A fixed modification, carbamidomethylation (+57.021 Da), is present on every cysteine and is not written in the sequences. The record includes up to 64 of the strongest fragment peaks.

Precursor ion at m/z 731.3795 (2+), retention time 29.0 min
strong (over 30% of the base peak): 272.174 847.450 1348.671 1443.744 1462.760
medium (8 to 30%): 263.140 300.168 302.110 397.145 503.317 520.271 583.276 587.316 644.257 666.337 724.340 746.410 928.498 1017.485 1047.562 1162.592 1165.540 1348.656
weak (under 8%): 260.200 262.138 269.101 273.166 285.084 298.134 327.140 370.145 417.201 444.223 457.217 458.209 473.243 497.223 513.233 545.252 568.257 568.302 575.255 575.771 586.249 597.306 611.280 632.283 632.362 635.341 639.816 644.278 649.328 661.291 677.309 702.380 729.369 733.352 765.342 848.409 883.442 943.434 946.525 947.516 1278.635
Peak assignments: 262.138 (y2 +DK); 503.317 (y4 +KL); 632.362 (y5 +E); 746.410 (y6 +N); 847.450 (y7 +T); 946.525 (y8 +V); 1047.562 (y9 +T); 1162.592 (y10 +D); 1348.671 (y11 +W); 300.168 (b2 +LW); 729.369 (y6-NH3); 928.498 (y8-H2O); 666.337 (y11-NH3^2); 597.306 (b5-H2O); 649.328 (b11-H2O^2); 272.174 (a2)
Peptide matches:
  LWDTVTNEKLDK, secure
Modified residues: none
Elemental formula: C65H104N16O22
Calculated monoisotopic mass: 1460.7511 Da
Precursor error: -4.6 ppm
Explained intensity: 37%
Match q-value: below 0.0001
From protein: Phosphoribosylaminoimidazole-succinocarboxamide synthase 1 (purC1, Q9A5F9)
Residues: 205-216
Protein's organism: Caulobacter vibrioides
Neutral mass: 1460.744 Da
Residues the ladder does not order: K9-L10, D11-K12

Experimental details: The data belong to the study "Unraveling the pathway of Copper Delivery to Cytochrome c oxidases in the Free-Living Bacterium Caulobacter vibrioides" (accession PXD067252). Sample from Caulobacter vibrioides NA1000. Sample details: strain: NA1000; material: whole cells. The proteins underwent trypsin digestion. The spectra were recorded on timsTOF Pro.